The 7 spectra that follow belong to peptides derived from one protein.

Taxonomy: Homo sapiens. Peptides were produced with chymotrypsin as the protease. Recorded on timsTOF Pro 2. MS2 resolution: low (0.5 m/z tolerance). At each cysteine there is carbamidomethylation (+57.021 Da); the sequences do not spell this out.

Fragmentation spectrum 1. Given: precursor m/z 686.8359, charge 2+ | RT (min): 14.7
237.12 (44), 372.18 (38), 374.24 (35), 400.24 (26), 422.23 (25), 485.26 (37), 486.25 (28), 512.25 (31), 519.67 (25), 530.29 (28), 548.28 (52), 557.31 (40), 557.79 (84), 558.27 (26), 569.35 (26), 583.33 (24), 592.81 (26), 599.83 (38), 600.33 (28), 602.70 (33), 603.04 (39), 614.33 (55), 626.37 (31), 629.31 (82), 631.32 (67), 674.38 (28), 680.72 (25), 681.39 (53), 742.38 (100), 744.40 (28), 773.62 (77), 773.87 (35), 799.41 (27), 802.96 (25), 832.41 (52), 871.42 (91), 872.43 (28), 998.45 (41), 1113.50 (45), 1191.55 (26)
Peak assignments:
374.24,y3 +NIQ
631.32,y5 +EQ
744.40,y6 +L
558.27,b5
629.31,b6 +A
742.38,b7 +L
871.42,b8 +E
1113.50,b10 +QN
557.31,b10++
530.29,a5
872.43,b8 M+1
First choice: GQKDEALEQNIQ
Reliability: high, 99%
Next best: none

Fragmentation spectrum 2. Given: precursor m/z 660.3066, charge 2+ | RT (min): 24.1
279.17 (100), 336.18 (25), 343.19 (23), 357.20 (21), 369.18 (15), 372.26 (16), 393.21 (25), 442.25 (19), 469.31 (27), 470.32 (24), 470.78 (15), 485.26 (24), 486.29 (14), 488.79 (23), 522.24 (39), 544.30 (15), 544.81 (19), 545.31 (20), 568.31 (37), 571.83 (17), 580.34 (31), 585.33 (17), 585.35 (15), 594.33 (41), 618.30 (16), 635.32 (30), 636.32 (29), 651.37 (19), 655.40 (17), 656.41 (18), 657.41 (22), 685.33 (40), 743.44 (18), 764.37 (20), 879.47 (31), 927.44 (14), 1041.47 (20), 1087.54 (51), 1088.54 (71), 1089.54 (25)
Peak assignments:
279.17,y2 +PY
336.18,y3 +G
393.21,y4 +G
522.24,y5 +E
635.32,y6 +L
764.37,y7 +E
357.20,b3 +VQE
485.26,b5 +GA
685.33,b7 +AE
927.44,b9 +LE
1041.47,b11 +GG
651.37,precursor-H2O++
First choice: VQEGAAELEGGPY
Reliability: high, 99%
Next best: none

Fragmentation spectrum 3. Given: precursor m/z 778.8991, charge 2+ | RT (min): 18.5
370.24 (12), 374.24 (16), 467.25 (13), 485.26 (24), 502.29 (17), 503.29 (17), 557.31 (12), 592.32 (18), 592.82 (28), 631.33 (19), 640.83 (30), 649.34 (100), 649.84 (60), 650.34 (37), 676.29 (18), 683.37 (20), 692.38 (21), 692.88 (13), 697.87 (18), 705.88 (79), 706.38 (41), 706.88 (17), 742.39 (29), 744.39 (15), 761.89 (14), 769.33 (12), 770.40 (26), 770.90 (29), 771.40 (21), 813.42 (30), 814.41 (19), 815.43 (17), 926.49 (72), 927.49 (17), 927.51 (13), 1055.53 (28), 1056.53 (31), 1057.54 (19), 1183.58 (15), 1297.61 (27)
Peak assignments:
374.24,y3 +NIQ
502.29,y4 +Q
631.33,y5 +E
744.39,y6 +L
815.43,y7 +A
370.24,b4
742.39,b7 +KDE
813.42,b8 +A
926.49,b9 +L
1055.53,b10 +E
1183.58,b11 +Q
592.32,b11++
1297.61,b12 +N
705.88,b13++ +I
485.26,y4-NH3
649.34,b12++ or y11-H2O++
814.41,b8 M+1
First choice: ALGQKDEALEQNIQ
Reliability: high, 99%
Next best: none

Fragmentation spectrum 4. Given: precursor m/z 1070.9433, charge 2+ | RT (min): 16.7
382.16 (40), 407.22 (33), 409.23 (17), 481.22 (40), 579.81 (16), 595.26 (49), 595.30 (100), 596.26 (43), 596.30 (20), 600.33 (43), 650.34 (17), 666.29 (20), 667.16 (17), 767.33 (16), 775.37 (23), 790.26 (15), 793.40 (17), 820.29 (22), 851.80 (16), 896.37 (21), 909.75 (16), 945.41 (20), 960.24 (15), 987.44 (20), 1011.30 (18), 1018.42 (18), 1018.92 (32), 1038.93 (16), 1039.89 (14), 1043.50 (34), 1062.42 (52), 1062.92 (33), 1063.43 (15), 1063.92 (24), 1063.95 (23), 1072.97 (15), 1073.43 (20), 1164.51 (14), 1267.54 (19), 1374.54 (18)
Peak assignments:
382.16,y3 +EM(+15.99)S
481.22,y4 +V
595.30,y5 +N
666.29,y6 +A
767.33,y7 +T
896.37,y8 +E
600.33,b6
987.44,b9 +EEE
1374.54,b12 +EEE
1018.42,b18++ or y18-H2O++
1062.42,precursor-H2O++
1062.92,precursor-NH3++
596.26,y5 M+1
First choice: SGERAVEEEEEETANVEM(+15.99)S
Reliability: high, 99%
Next best: none

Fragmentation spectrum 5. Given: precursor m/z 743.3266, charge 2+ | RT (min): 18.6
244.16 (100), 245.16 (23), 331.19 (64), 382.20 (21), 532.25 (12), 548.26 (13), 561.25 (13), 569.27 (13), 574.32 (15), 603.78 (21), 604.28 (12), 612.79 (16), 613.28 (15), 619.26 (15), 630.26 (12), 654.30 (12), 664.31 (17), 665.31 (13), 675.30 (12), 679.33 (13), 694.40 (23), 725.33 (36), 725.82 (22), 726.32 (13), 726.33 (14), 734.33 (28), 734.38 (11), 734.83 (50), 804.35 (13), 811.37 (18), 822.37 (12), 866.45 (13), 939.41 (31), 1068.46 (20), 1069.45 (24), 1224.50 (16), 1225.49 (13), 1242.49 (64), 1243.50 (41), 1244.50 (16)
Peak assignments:
244.16,y2 +PQ
331.19,y3 +S
675.30,y6 +QES
822.37,y7 +F
664.31,b6
811.37,b7 +F
939.41,b8 +Q
1068.46,b9 +E
1242.49,b11 +SS
804.35,y7-H2O
532.25,b5-NH3
1224.50,b11-H2O
734.33,precursor-H2O++
1243.50,b11 M+1
First choice: ASDFKDFQESSPQ
Reliability: high, 99%
Next best: none

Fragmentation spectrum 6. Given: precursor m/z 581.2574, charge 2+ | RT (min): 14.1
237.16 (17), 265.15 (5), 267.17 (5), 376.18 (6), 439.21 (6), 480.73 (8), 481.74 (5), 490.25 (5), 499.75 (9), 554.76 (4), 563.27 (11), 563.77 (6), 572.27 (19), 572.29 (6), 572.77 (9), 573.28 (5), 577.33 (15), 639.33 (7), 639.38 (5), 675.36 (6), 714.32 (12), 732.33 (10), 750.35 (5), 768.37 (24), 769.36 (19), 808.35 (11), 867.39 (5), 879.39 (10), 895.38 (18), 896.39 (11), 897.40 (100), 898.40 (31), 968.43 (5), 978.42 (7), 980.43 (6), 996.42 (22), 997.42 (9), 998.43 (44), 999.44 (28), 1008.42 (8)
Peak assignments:
267.17,y2 +TF
639.33,y5 +RES
768.37,y6 +E
897.40,y7 +E
998.43,y8 +T
499.75,y8++
265.15,b2 +YT
808.35,b6
895.38,b7 +S
996.42,b8 +T
750.35,y6-H2O
879.39,y7-H2O
980.43,y8-H2O
376.18,b3-H2O
978.42,b8-H2O
237.16,a2
867.39,a7
968.43,a8
572.27,precursor-H2O++
896.39,b7 M+1
898.40,y7 M+1
997.42,b8 M+1
999.44,y8 M+1
First choice: YTEERESTF
Reliability: high, 99%
Next best: none

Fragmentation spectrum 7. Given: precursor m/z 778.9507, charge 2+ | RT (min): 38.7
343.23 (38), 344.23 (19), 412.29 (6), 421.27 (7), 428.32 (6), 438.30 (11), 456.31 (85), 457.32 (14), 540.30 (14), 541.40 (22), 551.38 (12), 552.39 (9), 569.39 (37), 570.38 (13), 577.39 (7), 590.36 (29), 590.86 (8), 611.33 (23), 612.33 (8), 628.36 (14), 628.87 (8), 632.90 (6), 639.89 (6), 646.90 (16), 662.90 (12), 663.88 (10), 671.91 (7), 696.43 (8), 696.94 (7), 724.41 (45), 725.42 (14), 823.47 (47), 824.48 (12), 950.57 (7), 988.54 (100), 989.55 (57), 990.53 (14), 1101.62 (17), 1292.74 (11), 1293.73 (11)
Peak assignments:
577.39,y5
988.54,y9
1101.62,y10 +L
671.91,y12++ +QL
343.23,b3 +TIQ
456.31,b4 +L
569.39,b5 +L
590.36,b11++
1292.74,b12 +I
646.90,b12++
696.43,b13++ +V
662.90,y12-H2O++
438.30,b4-H2O
551.38,b5-H2O
428.32,a4
541.40,a5
457.32,b4 M+1
570.38,b5 M+1
989.55,y9 M+1
First choice: TIQLLPAQDKAIVF
Reliability: high, 99%
Next best: none

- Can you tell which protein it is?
  Microtubule-associated protein 1A (MAP1A, P78559).